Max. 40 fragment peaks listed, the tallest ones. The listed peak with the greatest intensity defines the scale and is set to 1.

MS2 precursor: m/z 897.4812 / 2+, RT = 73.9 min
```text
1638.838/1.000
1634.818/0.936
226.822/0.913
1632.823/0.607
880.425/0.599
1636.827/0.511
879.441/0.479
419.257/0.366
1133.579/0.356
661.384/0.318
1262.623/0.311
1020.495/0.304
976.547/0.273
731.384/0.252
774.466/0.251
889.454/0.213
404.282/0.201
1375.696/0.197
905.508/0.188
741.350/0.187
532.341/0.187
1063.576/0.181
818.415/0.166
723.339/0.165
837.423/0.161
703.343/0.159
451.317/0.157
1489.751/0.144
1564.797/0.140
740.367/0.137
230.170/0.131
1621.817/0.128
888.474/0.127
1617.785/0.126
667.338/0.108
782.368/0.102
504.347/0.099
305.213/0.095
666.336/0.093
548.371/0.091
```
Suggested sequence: [+304.2071]-NIELMASPSIMQR [0.99]
Mods: a TMTpro tag on the N-terminus
Theoretical neutral mass: 1792.9500 Da
Error: -1.2 ppm
Share of listed intensity explained: 35%
Backbone bonds with an ion: 7 of 12
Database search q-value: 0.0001
Measured neutral mass: 1792.948 Da
Fragment ions: 731.384 = y6, 818.415 = y7, 889.454 = y8, 1020.495 = y9, 1133.579 = y10, 1262.623 = y11, 1375.696 = y12, 419.257 = b1, 532.341 = b2, 661.384 = b3, 774.466 = b4, 905.508 = b5, 976.547 = b6, 1063.576 = b7, 504.347 = a2, 888.474 = p-H2O²⁺, 305.213 = cleaved tag

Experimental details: Cleavage enzyme: trypsin. Data acquired on Orbitrap Fusion Lumos.